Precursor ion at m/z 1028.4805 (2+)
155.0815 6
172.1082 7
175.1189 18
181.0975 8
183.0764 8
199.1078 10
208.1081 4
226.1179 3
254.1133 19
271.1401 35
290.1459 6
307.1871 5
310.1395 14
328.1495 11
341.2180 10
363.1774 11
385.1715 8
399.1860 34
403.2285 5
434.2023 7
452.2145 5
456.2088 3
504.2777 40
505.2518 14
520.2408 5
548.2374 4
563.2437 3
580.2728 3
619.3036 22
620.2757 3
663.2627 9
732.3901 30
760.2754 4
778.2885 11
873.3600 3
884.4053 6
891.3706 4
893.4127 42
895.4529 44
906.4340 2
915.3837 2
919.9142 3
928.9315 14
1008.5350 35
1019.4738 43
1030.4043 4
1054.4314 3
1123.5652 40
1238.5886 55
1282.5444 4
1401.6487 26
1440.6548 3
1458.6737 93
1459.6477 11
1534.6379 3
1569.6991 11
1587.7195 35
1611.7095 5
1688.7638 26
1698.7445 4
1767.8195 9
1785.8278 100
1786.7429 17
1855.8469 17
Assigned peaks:
175.1189  y1 +R
290.1459  y2 +D
403.2285  y3 +I
504.2777  y4 +T
619.3036  y5 +D
732.3901  y6 +L
895.4529  y7 +Y
1008.5350  y8 +L
1123.5652  y9 +D
1238.5886  y10 +D
1401.6487  y11 +Y
1458.6737  y12 +G
1587.7195  y13 +E
1688.7638  y14 +T
1785.8278  y15 +P
893.4127  y15(2+)
928.9315  y16(2+) +A
271.1401  b3 +QAA
1440.6548  y12-H2O
1569.6991  y13-H2O
1767.8195  y15-H2O
884.4053  y15-H2O(2+)
183.0764  b2-NH3
254.1133  b3-NH3
452.2145  b5-NH3
580.2728  b6-H2O
915.3837  b9-H2O
1030.4043  b10-H2O
172.1082  a2
1019.4738  precursor-H2O(2+)
181.0975  internal-PT-H2O
199.1078  internal-PT
310.1395  internal-PTE-H2O
328.1495  internal-PTE
385.1715  internal-PTEG
399.1860  internal-APTE
548.2374  internal-PTEGY
663.2627  internal-PTEGYD
Leading candidate: QAAPTEGYDDLYLDTIDR
ID confidence: firm
Modified residues: none
Calculated monoisotopic mass: 2054.9433 Da
Explained intensity: 84%
Protein: Uncharacterized protein (SMACR_07064, A0A8S9A0S4)
Location: 92-109
Observed mass: 2054.946 Da
Stretches of unproven order: Q1-A2

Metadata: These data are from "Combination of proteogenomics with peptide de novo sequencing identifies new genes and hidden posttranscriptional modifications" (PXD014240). The sample originates from Sordaria macrospora. Conditions of this sample: strain: R19027 (wild type); genotype: wild type; genome: PRJNA391581; material: mycelium; time: 7 days; medium: BMM liquid medium; method: trypsin digestion, pH 8. Digestion was done with trypsin.